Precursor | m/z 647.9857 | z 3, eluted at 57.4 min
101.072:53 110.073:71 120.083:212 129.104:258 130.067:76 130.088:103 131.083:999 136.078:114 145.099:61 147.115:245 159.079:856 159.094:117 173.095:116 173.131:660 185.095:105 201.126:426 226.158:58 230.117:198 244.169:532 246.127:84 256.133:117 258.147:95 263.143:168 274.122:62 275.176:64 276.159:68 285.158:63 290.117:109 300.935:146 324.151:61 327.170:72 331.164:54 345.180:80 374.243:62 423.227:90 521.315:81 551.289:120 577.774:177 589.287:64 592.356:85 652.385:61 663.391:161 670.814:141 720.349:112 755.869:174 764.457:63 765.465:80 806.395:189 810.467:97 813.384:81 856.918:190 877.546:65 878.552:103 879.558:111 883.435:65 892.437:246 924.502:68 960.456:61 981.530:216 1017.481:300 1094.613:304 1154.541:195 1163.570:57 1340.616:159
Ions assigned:
147.115  y1 +K
276.159  y2 +E
423.227  y3 +F
551.289  y4 +Q
813.384  y6 +FD
960.456  y7 +F
1017.481  y8 +G
1154.541  y9 +H
577.774  y9++
1340.616  y10 +W
670.814  y10++
720.349  y11++ +V
755.869  y12++ +A
806.395  y13++ +T
856.918  y14++ +T
892.437  y15++ +A
159.079  b2 +SA
230.117  b3 +A
331.164  b4 +T
129.104  y1-H2O
130.088  y1-NH3
258.147  y2-H2O
883.435  y15-H2O++
131.083  a2
145.099  AT-CO internal
173.095  AT internal
324.151  WH internal
345.180  AATT internal
101.072  imm(Q)
110.073  imm(H)
120.083  imm(F)
159.094  imm(W)
Peptide matches:
- SAATTAVWHGFFDQFEK - confident
Formula: C91H124N22O26
Explained intensity: 57%
Cleavages seen: 14 of 16
Neutral mass: 1940.935 Da
Cleavage: one end was not made by the enzyme

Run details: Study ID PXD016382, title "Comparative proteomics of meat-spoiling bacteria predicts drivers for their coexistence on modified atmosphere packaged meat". Sample conditions: material: bacterial cells; medium: meat simulation medium; time: exponential growth phase. Enzymatic digestion was performed using trypsin. MS instrument: Q Exactive HF-X | fragmentation: HCD.